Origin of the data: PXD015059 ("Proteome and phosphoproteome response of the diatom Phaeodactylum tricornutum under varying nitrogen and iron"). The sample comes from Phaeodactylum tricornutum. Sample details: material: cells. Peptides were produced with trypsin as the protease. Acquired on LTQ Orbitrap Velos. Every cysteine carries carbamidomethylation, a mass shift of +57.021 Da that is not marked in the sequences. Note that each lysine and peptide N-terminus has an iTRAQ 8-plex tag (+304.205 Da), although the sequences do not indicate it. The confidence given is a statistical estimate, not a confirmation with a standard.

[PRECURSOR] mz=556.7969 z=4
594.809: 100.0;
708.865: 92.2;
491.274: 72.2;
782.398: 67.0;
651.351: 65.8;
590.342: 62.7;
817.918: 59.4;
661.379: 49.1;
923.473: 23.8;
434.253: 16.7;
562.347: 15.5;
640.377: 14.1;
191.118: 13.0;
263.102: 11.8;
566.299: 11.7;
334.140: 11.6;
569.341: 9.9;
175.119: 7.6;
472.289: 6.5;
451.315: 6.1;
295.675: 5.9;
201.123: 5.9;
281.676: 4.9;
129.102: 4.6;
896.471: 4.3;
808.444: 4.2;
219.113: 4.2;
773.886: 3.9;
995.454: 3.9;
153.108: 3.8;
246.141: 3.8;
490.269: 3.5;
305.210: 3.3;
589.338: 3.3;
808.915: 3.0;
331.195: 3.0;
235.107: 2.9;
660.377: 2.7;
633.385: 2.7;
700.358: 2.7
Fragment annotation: y1 +R (175.119), y4 +PSI (472.289), y5 +P (569.341), y6 +A (640.377), y10^2+ (566.299), y11^2+ +G (594.809), y12^2+ +I (651.351), y13^2+ +D (708.865), y14^2+ +F (782.398), y15^2+ +A (817.918), b1 +E (434.253), b2 +G (491.274), b3 +V (590.342), b4 +A (661.379), b5 +F (808.444), b6 +D (923.473), y13-NH3^2+ (700.358), y14-NH3^2+ (773.886), y15-H2O^2+ (808.915), a3 (562.347), a4 (633.385), AF-CO internal (191.118), SI internal (201.123), AF internal (219.113), FD-CO internal (235.107), FD internal (263.102), AFD internal (334.140), whole tag (305.210)
Ranking:
1) EGVAFDIGGYRDAPPSIR | 0.99
Mods: only the fixed ones | Chemical formula: C92[13C]7H154N27[15N]O30 | Calculated monoisotopic mass: 2223.1591 Da | Error: -0.3 ppm | Share of listed intensity explained: 94% | Protein match: phosphoserine transaminase (PTTT1_LOCUS269, A0A8J9WZU8) | Position in protein: 326-343 | Protein's organism: Phaeodactylum tricornutum | Neutral mass: 2223.158 Da